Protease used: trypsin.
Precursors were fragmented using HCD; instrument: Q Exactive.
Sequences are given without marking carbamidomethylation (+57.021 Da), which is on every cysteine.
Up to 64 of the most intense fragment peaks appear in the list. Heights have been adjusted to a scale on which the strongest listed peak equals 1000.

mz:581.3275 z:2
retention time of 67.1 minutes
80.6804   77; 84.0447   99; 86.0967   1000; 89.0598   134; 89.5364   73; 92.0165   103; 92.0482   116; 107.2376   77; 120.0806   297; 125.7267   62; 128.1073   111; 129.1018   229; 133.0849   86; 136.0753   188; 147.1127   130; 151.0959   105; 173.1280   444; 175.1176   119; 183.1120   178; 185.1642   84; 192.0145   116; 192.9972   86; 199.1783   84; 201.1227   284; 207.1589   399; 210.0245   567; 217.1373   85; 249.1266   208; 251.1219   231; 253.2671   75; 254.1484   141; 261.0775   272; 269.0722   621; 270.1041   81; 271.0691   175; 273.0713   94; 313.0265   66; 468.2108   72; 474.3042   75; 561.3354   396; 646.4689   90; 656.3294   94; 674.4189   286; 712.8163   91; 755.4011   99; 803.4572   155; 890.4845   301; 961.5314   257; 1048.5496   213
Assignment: LSASEISVISR (99%)
Calculated monoisotopic mass: 1160.6401 Da
Precursor mass error: +0.3 ppm
Share of listed intensity explained: 42%
Measured neutral mass: 1160.640 Da
Interpreted peaks:
| m/z | ion |
|---|---|
| 84.0447 | Imm-E-H2O |
| 86.0967 | Imm-L/I |
| 173.1280 | a2+ |
| 175.1176 | y1+ |
| 183.1120 | b2-H2O+ |
| 201.1227 | b2+ |
| 254.1484 | b3-H2O+ |
| 474.3042 | y4+ |
| 561.3354 | y5+ |
| 674.4189 | y6+ |
| 803.4572 | y7+ |
| 890.4845 | y8+ |
| 961.5314 | y9+ |
| 1048.5496 | y10+ |